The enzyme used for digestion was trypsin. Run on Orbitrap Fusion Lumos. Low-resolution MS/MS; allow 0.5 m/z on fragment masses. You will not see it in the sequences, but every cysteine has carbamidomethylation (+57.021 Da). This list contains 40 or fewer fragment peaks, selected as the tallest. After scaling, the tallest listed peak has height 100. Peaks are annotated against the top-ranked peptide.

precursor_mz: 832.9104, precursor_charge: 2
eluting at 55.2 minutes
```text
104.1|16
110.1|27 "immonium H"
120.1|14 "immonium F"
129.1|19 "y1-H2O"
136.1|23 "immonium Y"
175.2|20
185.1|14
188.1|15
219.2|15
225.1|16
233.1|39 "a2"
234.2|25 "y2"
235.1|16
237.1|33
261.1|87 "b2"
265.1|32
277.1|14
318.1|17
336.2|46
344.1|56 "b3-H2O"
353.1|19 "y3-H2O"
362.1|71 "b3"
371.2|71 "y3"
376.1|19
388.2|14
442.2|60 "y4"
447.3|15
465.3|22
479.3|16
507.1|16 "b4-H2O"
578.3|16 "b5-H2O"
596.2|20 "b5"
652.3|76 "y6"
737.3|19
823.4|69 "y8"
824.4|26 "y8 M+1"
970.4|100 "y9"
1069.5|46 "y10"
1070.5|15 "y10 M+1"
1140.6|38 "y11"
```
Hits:
  METYAVFGNPIAHSK | near certain
Chemical formula: C75H113N19O22S | Theoretical neutral mass: 1663.8028 Da | Observed mass: 1663.806 Da